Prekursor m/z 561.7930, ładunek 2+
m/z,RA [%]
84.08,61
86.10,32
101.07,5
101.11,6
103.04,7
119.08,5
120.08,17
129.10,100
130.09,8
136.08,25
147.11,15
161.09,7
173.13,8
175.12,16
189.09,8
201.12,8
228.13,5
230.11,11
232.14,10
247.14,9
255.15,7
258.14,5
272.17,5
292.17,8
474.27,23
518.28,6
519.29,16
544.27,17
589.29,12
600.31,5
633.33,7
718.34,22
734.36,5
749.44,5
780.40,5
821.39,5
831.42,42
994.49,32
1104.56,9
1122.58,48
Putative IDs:
1. KYLEDTTPR - 99%
PTMs: none
Chemical formula: C49H79N13O17
Mass error: -0.2 ppm
Intensity explained: 52%
Cleavages seen: 7 of 8
Species: Saccharomyces cerevisiae
Observed mass: 1121.571 Da
Explained peaks:
K-NH3 immonium	84.08
L/I immonium	86.10
a1	101.11
Y immonium	136.08
y1	175.12
y2-NH3	255.15
y2	272.17
b2	292.17
y4	474.27
y5	589.29
y6	718.34
y7	831.42
y8	994.49
precursor	1122.58

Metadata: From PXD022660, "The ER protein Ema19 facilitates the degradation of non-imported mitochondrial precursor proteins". The study covers Chlamydomonas reinhardtii and Saccharomyces cerevisiae. Yeast grown in full glucose medium, glass-bead lysis, GFP-Trap pull-down, on-bead trypsin digest, C18 stage tips; 30 cm C18 column, 90 min gradient, Q Exactive HF, data-dependent top15 HCD. The sample: material: cell lysate; medium: full medium with 2% glucose; extract: GFP-Trap co-immunoprecipitation, on-bead tryptic digest. Proteins were subjected to digestion with trypsin. Instrument = Q Exactive HF. Charge deconvolution was applied to those fragments whose charge was readable.